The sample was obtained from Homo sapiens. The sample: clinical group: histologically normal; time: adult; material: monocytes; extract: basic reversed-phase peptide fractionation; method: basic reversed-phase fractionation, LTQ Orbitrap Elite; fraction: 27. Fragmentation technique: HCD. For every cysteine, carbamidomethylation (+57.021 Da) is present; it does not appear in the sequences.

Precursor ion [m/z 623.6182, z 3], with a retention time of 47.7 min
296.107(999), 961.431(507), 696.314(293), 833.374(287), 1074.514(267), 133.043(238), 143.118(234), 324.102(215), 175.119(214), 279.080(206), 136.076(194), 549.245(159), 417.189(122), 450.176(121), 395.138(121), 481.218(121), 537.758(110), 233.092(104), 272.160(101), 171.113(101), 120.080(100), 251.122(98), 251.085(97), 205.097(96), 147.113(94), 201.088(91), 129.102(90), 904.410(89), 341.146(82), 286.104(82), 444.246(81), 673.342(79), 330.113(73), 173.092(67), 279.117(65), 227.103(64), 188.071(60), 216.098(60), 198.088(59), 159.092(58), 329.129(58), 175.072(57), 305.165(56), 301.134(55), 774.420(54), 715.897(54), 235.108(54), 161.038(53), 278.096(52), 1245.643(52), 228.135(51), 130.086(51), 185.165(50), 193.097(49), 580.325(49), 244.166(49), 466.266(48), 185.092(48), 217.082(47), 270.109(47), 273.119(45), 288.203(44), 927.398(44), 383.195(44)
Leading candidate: CYAETGLLGAHFVCDR - 0.99
Precursor error: -0.9 ppm
Taxon: Homo sapiens
Observed mass: 1867.833 Da
Residues the ladder does not order: C1-Y2, T5-L7, C14-D15
Labelled peaks:
296.107(999) = a2, 961.431(507) = y8, 696.314(293) = y5, 833.374(287) = y6, 1074.514(267) = y9, 133.043(238) = a1, 143.118(234) = internal-GL-CO, 324.102(215) = b2, 175.119(214) = y1, 279.080(206) = ?, 136.076(194) = imm. Y, 549.245(159) = y4, 417.189(122) = y6++, 450.176(121) = y3, 395.138(121) = b3, 481.218(121) = y8++, 537.758(110) = y9++, 233.092(104) = ?, 272.160(101) = internal-TGL, 171.113(101) = internal-GL, 120.080(100) = imm. F, 251.122(98) = ?, 251.085(97) = ?, 205.097(96) = ?, 147.113(94) = ?, 201.088(91) = internal-AE, 129.102(90) = ?, 904.410(89) = y7, 341.146(82) = ?, 286.104(82) = ?, 444.246(81) = ?, 673.342(79) = y12++, 330.113(73) = ?, 173.092(67) = internal-AE-CO, 279.117(65) = ?, 227.103(64) = ?, 188.071(60) = ?, 216.098(60) = ?, 198.088(59) = ?, 159.092(58) = ?, 329.129(58) = ?, 175.072(57) = ?, 305.165(56) = ?, 301.134(55) = ?, 774.420(54) = ?, 715.897(54) = ?, 235.108(54) = internal-YA, 161.038(53) = ?, 278.096(52) = ?, 1245.643(52) = ?, 228.135(51) = ?, 130.086(51) = ?, 185.165(50) = ?, 193.097(49) = ?, 580.325(49) = ?, 244.166(49) = ?, 466.266(48) = ?, 185.092(48) = ?, 217.082(47) = y3-NH3++, 270.109(47) = ?, 273.119(45) = y2-NH3, 288.203(44) = ?, 927.398(44) = ?, 383.195(44) = ?